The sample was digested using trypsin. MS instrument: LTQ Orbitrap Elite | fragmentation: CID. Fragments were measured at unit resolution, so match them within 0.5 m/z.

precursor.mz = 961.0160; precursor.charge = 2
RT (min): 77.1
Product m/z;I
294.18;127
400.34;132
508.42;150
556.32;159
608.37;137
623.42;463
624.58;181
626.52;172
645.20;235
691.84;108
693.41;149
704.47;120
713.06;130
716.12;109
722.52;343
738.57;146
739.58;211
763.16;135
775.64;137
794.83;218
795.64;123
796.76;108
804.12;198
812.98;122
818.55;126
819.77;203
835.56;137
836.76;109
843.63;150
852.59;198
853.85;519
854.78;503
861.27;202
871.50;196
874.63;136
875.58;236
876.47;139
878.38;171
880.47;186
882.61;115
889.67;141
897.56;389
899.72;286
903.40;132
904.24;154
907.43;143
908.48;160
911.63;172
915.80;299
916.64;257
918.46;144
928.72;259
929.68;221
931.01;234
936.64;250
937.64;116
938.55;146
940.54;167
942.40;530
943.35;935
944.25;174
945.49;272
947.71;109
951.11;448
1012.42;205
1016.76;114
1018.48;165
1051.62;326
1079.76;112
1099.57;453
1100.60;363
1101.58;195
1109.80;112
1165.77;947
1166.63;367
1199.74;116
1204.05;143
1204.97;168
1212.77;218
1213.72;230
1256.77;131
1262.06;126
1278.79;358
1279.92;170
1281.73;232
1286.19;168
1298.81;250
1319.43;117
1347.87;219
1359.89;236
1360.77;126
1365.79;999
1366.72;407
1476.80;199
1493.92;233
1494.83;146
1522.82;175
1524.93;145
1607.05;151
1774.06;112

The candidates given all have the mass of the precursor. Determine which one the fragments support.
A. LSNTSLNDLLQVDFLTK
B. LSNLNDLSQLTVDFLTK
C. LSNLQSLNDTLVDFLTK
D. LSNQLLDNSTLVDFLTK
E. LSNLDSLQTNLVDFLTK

C, namely LSNLQSLNDTLVDFLTK.

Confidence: 0.99
Annotated peaks:
1365.79 → y12
1165.77 → y10
623.42 → y5
1366.72 → y12 iso1
1166.63 → y10 iso1
1278.79 → y11
722.52 → y6
1051.62 → y9
936.64 → y8
1298.81 → b12
1493.92 → y13
1281.73 → b12-NH3
739.58 → b7-NH3
861.27 → y15^2
1476.80 → y13-NH3
804.12 → y14^2
852.59 → b8-H2O
624.58 → y5 iso1
1279.92 → y11 iso1
556.32 → b5
1607.05 → y14
508.42 → y4
1494.83 → y13 iso1
738.57 → b7-H2O or y13-H2O^2
835.56 → y7
400.34 → a4
818.55 → y7-NH3
704.47 → y6-H2O
1199.74 → b11
937.64 → y8 iso1